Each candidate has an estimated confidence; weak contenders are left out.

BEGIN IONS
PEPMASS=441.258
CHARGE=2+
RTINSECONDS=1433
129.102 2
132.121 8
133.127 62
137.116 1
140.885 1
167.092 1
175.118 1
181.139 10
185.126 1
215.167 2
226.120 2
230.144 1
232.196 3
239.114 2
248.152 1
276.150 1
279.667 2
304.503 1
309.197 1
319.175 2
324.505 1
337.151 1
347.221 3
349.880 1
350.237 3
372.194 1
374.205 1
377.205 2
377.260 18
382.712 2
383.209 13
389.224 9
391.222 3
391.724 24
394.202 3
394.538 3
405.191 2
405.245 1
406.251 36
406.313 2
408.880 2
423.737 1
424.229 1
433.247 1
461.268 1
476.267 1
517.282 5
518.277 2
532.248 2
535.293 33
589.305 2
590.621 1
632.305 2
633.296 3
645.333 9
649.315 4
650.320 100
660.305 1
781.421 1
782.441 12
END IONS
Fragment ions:
mz,ion
181.139,y1
215.167,b2-NH3
226.120,internal-PQ
232.196,b2
248.152,internal-K(+4.03)D
309.197,y2
347.221,b3
383.209,y6-NH3²⁺
389.224,y3-NH3
391.724,y6²⁺
406.251,y3
476.267,b4
517.282,y4-H2O
535.293,y4
632.305,y5-H2O
633.296,y5-NH3
650.320,y5
782.441,y6
Peptide matches:
1. VK(+4.03)DEPQR(+6.02) | secure
PTMs: a SILAC label on K2 and a heavy SILAC label on R7; Formula: C30[13C]6H58[2H]4N12O13; Calculated monoisotopic mass: 880.5012 Da; Cleavages seen: 6 of 6; Observed mass: 880.501 Da

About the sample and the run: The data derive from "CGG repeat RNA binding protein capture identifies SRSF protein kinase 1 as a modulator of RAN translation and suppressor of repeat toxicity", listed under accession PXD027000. The sample was prepared from Homo sapiens. The digestion used trypsin. The measurements used Orbitrap Fusion as the mass spectrometer and HCD for fragmentation.